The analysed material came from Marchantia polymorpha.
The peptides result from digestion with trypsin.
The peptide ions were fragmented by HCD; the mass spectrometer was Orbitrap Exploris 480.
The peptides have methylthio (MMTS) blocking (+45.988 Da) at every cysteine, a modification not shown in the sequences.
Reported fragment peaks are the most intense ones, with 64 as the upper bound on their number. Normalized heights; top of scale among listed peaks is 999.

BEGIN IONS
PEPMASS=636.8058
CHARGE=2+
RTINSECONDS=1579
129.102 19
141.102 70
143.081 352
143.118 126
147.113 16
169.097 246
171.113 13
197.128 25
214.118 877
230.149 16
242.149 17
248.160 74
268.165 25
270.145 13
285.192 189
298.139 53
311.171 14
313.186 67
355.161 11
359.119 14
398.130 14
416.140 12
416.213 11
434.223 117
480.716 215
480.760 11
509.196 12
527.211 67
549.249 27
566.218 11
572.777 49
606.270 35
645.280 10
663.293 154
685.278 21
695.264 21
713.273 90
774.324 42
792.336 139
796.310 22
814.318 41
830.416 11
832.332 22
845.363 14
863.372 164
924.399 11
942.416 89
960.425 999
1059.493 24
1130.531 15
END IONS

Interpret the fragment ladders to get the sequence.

Since the precursor at m/z 636.8058 has charge 2+, its neutral mass is 1271.597 Da.

Stepping through the y ions from the C-terminus, beginning from water plus a proton (19.018):
y1 147.113: +128.095 = K
y2 248.160: +101.047 = T
y ion 434.223: +186.063 = a gap (could be W, or A + D, or E + G, in either order)
y ion 549.249: +115.026 = D
y ion 606.270: +57.021 = G
y ion 663.293: +57.023 = G
y ion 792.336: +129.043 = E
y ion 863.372: +71.036 = A
y ion 960.425: +97.053 = P
y ion 1059.493: +99.068 = V
y ion 1130.531: +71.038 = A
Between the last y ion and the whole peptide (MH+): 142.07 = possibly A + A

b fragments, read from the N-terminus, starting with one proton (1.007):
b2 143.081: +142.074 = possibly A + A
b3 214.118: +71.037 = A
b4 313.186: +99.068 = V

These singly charged ions give only part of the sequence: <gap 142.074>AVPAEGGD<gap 186.063>TK.

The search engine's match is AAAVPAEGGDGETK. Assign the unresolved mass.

142.074 = AA (calculated 142.074)
186.063 = GE (calculated 186.064)
The peptide's calculated mass is 1271.599 Da.

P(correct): 0.99
Matched peaks: {"y1-H2O": 129.102, "internal PA-CO": 141.102, "b2": 143.081, "internal AV-CO": 143.118, "y1": 147.113, "internal PA": 169.097, "internal AV": 171.113, "internal VP": 197.128, "b3": 214.118, "y2-H2O": 230.149, "internal AAV": 242.149, "y2": 248.160, "internal AVP": 268.165, "a4": 285.192, "internal PAE": 298.139, "b4": 313.186, "internal PAEG": 355.161, "internal EGGD": 359.119, "y4-H2O": 416.213, "y4": 434.223, "y10^2": 480.716, "internal PAEGGD": 527.211, "y5": 549.249, "y6": 606.270, "y7-H2O": 645.280, "y7": 663.293, "y8-H2O": 774.324, "y8": 792.336, "y9-H2O": 845.363, "y9": 863.372, "y10-H2O": 942.416, "y10": 960.425, "y11": 1059.493, "y12": 1130.531}